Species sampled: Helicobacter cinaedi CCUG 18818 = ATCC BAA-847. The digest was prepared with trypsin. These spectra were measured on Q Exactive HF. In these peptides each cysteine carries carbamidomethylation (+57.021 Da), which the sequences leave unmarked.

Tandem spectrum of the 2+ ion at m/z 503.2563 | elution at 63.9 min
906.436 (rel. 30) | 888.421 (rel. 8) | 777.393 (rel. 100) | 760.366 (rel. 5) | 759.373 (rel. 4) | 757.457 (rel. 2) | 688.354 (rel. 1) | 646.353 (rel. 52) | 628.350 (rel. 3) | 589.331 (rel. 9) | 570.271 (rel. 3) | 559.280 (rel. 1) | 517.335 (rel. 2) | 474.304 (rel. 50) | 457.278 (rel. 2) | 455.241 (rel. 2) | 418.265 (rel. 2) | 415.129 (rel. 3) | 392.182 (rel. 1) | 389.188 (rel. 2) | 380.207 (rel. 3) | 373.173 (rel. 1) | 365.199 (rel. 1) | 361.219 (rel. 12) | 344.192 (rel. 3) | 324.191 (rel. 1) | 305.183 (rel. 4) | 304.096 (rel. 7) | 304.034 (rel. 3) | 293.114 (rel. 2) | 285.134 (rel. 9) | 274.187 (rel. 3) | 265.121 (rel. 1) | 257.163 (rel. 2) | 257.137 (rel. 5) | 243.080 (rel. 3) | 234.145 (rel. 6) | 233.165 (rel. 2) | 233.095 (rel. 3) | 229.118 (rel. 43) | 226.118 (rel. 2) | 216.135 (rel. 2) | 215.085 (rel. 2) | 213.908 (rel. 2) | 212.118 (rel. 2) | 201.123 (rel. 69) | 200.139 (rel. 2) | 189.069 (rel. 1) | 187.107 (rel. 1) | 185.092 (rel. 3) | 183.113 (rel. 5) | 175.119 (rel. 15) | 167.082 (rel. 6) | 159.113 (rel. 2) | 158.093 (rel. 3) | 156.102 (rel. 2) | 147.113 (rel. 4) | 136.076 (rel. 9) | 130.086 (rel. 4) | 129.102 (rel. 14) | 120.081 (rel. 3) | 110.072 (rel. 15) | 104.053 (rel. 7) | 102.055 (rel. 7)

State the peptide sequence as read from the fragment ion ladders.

The precursor sits at m/z 503.2563 with charge 2+, so the neutral mass is 1004.498 Da.

Take water plus a proton (19.018) as the start and read the y series from the C-terminus:
y1 175.119: +156.101 = R
y2 274.187: +99.068 = V
y3 361.219: +87.032 = S
y4 474.304: +113.085 = L/I
y5 589.331: +115.027 = D
y6 646.353: +57.022 = G
y7 777.393: +131.040 = M
y8 906.436: +129.043 = E
The gap from the last y ion to the whole peptide (MH+) is 99.07, which corresponds to V

The peptide in the match is VEMGDLSVR, at 1004.496 Da by calculation. These steps cannot tell L from I.

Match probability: 0.99
Identified fragments: E immonium at 102.055 | M immonium at 104.053 | y1-NH3 at 158.093 | int(SV-CO) at 159.113 | y1 at 175.119 | int(SV) at 187.107 | int(MG) at 189.069 | a2 at 201.123 | b2 at 229.118 | y2-NH3 at 257.163 | y2 at 274.187 | int(MGD) at 304.096 | y3-NH3 at 344.192 | y3 at 361.219 | int(GDLS) at 373.173 | y4-NH3 at 457.278 | y4 at 474.304 | y5 at 589.331 | y6 at 646.353 | y7-NH3 at 760.366 | y7 at 777.393 | y8-H2O at 888.421 | y8 at 906.436